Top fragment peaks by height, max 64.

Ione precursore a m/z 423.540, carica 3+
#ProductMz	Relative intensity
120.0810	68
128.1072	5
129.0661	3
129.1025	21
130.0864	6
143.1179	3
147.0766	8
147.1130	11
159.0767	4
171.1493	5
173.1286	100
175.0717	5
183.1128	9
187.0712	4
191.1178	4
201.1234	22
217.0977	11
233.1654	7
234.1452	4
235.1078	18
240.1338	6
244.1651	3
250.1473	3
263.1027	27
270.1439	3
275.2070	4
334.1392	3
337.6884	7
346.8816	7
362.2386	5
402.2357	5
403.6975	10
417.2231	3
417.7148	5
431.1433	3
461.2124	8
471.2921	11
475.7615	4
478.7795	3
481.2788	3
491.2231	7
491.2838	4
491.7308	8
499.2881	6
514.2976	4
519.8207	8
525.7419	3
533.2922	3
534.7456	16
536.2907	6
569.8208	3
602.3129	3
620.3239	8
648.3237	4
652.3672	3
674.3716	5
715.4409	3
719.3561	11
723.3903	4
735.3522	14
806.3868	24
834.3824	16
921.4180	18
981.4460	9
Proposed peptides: {"SIFDADEEKSK": "99%"}
Modified residues: none | Monoisotopic mass: 1267.5932 Da | Explained intensity: 65% | Bond coverage: 9 of 10 | Source protein: ADP-ribosylation factor-binding protein GGA2 (GGA2, Q9UJY4) | Protein positions: 183-193
Peaks accounted for:
mz,ion
120.0810,imm(F)
129.1025,y1-H2O
130.0864,y1-NH3
147.1130,y1
159.0767,internal-DA-CO
173.1286,a2
183.1128,b2-H2O
187.0712,internal-DA
201.1234,b2
234.1452,y2
235.1078,internal-FD-CO
263.1027,internal-FD
334.1392,internal-FDA
362.2386,y3
403.6975,y7++
431.1433,internal-DADE
461.2124,y8++
491.2838,y4
525.7419,y9-H2O++
534.7456,y9++
602.3129,y5-H2O
620.3239,y5
735.3522,y6
806.3868,y7
921.4180,y8

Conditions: Taxonomy: Homo sapiens. Fragmentation mode: HCD.